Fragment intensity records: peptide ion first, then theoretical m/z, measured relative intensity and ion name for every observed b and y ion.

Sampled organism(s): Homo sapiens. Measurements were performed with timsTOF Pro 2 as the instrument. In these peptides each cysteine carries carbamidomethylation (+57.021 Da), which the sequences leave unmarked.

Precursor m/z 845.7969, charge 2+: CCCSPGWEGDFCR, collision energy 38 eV
321.069 (41.82%) [b2]
335.150 (19.60%) [y2]
481.099 (90.87%) [b3]
482.218 (64.70%) [y3]
568.131 (71.88%) [b4]
597.245 (16.99%) [y4]
654.266 (100.00%) [y5]
665.184 (14.38%) [b5]
722.206 (28.10%) [b6]
783.309 (54.88%) [y6]
908.285 (23.54%) [b7]
969.388 (48.36%) [y7]
1026.410 (34.64%) [y8]
1037.327 (13.72%) [b8]
1123.463 (77.15%) [y9]
1209.376 (18.30%) [b10]
1210.495 (29.42%) [y10]
1370.525 (45.09%) [y11]
1516.475 (7.19%) [b12]

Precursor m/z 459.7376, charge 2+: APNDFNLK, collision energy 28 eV
260.197 (12.82%) [y2]
374.240 (53.86%) [y3]
521.308 (76.90%) [y4]
636.335 (93.60%) [y5]
659.278 (34.62%) [b6]
750.378 (100.00%) [y6]
847.431 (26.93%) [y7]

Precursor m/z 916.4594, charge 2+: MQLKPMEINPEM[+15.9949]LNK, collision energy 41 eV
260.106 (57.81%) [b2]
373.190 (81.25%) [b3]
374.240 (70.31%) [y3]
501.285 (35.94%) [b4]
521.275 (100.00%) [y4]
729.379 (71.88%) [b6]
747.371 (71.88%) [y6]
861.413 (45.31%) [y7]
971.505 (78.12%) [b8]
1085.548 (73.44%) [b9]
1331.633 (78.12%) [y11]
1458.679 (40.62%) [b12]